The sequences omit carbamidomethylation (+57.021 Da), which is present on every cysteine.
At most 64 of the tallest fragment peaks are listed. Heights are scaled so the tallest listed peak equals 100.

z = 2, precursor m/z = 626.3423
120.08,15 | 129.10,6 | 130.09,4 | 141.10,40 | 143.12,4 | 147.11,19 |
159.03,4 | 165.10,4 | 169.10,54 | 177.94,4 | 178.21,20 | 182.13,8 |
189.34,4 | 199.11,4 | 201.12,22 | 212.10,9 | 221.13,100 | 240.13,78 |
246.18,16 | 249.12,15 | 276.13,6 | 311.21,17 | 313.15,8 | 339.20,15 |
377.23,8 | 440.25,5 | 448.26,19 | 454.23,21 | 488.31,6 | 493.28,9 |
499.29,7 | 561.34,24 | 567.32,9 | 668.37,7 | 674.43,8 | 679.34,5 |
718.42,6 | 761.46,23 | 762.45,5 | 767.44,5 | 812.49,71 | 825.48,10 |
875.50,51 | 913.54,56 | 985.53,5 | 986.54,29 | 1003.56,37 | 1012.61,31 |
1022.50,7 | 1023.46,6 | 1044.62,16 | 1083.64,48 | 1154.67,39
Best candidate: TFQNSLLAMVK
Probability correct: 0.99
Alternatives: none
Chemical formula: C56H94N14O16S
Monoisotopic mass: 1250.6693 Da
Mass error: +0.6 ppm
Bond coverage: 9 of 10
Protein: Uncharacterized protein LOC113493771 (LOC113493771, A0A7E5VH61)
Species: Trichoplusia ni
Measured neutral mass: 1250.670 Da
Annotation: 147.11 y1, 246.18 y2, 377.23 y3, 448.26 y4, 561.34 y5, 674.43 y6, 761.46 y7, 875.50 y8, 1003.56 y9, 249.12 b2, 129.10 y1-H2O, 130.09 y1-NH3, 985.53 y9-H2O, 986.54 y9-NH3, 493.28 y9-H2O^2, 221.13 a2, 120.08 imm(F)

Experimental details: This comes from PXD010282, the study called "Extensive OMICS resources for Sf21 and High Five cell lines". Species listed for the study: Spodoptera frugiperda and Trichoplusia ni. Proteolysis: trypsin. Peaks come from MaxQuant's processed lists, in which most multiply charged fragments are given as 1+.